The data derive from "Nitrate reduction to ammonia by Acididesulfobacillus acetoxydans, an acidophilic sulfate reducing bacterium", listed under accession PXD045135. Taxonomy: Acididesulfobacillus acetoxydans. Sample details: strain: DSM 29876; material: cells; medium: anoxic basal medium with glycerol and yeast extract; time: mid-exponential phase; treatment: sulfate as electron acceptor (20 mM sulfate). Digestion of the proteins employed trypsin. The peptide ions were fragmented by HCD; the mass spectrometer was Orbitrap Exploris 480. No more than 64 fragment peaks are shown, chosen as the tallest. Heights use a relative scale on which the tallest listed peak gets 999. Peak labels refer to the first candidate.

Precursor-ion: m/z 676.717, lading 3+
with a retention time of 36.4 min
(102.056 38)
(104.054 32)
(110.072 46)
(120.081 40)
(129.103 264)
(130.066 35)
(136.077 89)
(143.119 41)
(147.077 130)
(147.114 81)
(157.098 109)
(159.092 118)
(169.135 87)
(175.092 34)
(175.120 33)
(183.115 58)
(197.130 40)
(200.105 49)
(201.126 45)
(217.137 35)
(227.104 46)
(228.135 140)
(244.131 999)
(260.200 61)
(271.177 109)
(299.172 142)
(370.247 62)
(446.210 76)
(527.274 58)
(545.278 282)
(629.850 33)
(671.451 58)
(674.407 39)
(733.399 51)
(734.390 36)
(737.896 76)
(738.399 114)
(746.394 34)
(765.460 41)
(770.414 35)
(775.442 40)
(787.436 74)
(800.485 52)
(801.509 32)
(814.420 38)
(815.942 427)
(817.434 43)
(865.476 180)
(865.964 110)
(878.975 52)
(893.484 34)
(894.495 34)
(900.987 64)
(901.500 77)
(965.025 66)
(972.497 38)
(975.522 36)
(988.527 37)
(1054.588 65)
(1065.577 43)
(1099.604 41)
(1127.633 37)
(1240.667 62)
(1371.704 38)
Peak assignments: 147.11: y1 +K; 260.20: y2 +L; 629.85: y11^2; 737.90: y13^2 +TD; 787.44: y14^2 +V; 815.94: y15^2 +G; 865.48: y16^2 +V; 900.99: y17^2 +A; 965.03: y19^2 +GA; 157.10: b2 +VG; 228.14: b3 +A; 299.17: b4 +A; 770.41: b9; 129.10: a2; 271.18: a4; 200.11: GAA internal; 102.06: E immonium; 738.40: y13^2 M+1
Top hit: VGAAVGVTDDTIERAEALLK
Match probability: 0.90
PTMs: none
Elemental formula: C87H150N24O31
Calculated mass: 2027.0899 Da
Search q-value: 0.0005
Protein: Inosine-5'-monophosphate dehydrogenase (guaB, A0A8S0VY11)
Location: 219-238